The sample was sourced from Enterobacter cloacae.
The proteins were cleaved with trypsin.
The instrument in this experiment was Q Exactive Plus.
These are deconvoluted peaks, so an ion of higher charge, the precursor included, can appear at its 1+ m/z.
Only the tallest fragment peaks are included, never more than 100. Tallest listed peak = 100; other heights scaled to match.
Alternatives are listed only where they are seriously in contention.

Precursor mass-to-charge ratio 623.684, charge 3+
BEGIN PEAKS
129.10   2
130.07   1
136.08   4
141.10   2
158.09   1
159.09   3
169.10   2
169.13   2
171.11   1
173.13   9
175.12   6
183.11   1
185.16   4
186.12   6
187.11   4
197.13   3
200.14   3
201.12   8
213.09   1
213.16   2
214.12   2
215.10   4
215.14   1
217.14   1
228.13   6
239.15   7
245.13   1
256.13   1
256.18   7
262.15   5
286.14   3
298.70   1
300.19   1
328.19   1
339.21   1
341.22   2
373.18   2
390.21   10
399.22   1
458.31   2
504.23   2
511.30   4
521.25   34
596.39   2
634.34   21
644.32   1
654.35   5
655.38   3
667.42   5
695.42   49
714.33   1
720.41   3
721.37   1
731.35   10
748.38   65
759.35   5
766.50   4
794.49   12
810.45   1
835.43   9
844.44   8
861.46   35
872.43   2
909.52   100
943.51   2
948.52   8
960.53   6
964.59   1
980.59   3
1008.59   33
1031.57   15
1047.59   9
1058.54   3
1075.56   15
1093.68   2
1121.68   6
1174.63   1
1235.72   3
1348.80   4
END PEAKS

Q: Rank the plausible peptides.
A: VRPGTLAVDVLNLMQSR
Confidence: high, 99%

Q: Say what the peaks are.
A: 175.12 (y1), 262.15 (y2), 390.21 (y3), 521.25 (y4), 634.34 (y5), 748.38 (y6), 861.46 (y7), 960.53 (y8), 1075.56 (y9), 1174.63 (y10), 256.18 (b2), 511.30 (b5), 695.42 (b7), 794.49 (b8), 909.52 (b9), 1008.59 (b10), 1121.68 (b11), 1235.72 (b12), 1348.80 (b13), 158.09 (y1-NH3), 245.13 (y2-NH3), 373.18 (y3-NH3), 504.23 (y4-NH3), 731.35 (y6-NH3), 844.44 (y7-NH3), 943.51 (y8-NH3), 1058.54 (y9-NH3), 239.15 (b2-NH3), 339.21 (b7-H2O++), 667.42 (a7), 766.50 (a8), 980.59 (a10), 1093.68 (a11), 171.11 (internal AV), 185.16 (internal VL-CO), 187.11 (internal VD-CO), 197.13 (internal TL-H2O), 200.14 (internal LN-CO), 213.16 (internal VL), 215.10 (internal VD), 215.14 (internal TL), 228.13 (internal LN), 256.13 (internal PGT), 286.14 (internal AVD), 328.19 (internal DVL), 341.22 (internal LNL), 399.22 (internal LAVD)

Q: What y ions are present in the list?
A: y1, y2, y3, y4, y5, y6, y7, y8, y9 and y10.

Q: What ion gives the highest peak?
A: Peak m/z 909.52 -> b9: the first 9 residues (VRPGTLAVD), charge 1+.

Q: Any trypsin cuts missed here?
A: Zero.

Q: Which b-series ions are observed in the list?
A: b2, b5, b7, b8, b9, b10, b11, b12 and b13.